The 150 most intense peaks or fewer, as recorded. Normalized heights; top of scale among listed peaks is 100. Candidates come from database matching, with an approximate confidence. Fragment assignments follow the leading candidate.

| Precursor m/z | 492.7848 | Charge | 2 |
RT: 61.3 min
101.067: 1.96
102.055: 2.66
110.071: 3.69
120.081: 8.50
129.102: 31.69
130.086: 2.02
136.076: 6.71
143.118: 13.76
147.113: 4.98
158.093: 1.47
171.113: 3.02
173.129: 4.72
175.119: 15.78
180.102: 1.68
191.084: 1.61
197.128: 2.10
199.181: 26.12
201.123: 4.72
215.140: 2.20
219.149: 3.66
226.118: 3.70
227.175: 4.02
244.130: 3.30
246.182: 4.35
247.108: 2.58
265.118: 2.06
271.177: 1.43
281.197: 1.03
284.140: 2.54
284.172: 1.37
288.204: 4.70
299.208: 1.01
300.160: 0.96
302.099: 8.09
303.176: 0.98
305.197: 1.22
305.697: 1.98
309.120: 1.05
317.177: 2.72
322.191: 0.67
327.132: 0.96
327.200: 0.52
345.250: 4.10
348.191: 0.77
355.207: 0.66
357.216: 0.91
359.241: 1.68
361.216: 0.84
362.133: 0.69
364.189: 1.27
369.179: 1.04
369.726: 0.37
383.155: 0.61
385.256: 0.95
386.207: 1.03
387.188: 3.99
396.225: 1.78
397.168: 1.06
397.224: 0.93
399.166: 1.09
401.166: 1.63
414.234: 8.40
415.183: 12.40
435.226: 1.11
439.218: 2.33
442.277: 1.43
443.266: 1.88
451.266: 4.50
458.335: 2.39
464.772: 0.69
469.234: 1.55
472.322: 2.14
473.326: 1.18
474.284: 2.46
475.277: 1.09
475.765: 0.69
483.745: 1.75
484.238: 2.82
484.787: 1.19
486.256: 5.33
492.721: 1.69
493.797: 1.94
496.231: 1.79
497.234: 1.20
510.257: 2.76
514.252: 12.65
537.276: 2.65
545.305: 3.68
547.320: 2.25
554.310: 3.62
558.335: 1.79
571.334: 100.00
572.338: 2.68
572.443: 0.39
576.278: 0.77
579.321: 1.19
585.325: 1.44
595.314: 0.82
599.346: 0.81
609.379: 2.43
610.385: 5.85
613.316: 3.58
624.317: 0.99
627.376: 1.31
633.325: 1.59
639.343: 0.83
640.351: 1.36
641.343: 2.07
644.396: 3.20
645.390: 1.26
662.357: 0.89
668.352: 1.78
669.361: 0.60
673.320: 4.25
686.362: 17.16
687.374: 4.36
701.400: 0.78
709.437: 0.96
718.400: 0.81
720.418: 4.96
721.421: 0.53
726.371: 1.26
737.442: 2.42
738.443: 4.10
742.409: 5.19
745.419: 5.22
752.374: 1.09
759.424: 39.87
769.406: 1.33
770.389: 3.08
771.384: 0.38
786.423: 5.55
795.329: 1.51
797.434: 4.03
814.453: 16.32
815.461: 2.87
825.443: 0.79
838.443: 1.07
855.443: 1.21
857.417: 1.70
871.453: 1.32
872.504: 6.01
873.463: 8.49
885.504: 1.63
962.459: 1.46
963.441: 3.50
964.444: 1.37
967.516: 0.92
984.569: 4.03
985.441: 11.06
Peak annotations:
* 143.118 = a2
* 158.093 = y1-NH3
* 171.113 = b2
* 175.119 = y1
* 271.177 = y2-NH3
* 281.197 = b3-H2O
* 288.204 = y2
* 299.208 = b3
* 357.216 = internal-LKD
* 396.225 = b4-H2O
* 397.224 = internal-PWL
* 399.166 = internal-DPW
* 414.234 = b4
* 474.284 = y3
* 554.310 = y4-NH3
* 571.334 = y4
* 572.338 = y4 isotope
* 668.352 = y5-H2O
* 669.361 = y5-H2O isotope
* 686.362 = y5
* 797.434 = y6-NH3
* 814.453 = y6
* 815.461 = y6 isotope
* 984.569 = parent
Putative peptide: GLKDPWLR [firm]
PTMs: none
Error: -0.2 ppm
Matched intensity: 34%
Backbone bonds with an ion: 6 of 7
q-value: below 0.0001
Neutral mass: 983.555 Da
Residues the ladder does not order: G1-L2

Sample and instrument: Sample details: organism: Cuerna striata; material: spermatostyles (pooled from several males); extract: SDS-PAGE gel slice, in-gel tryptic digest; fraction: gel slice 2. Proteins were digested with trypsin. Spectra from Orbitrap Fusion Lumos.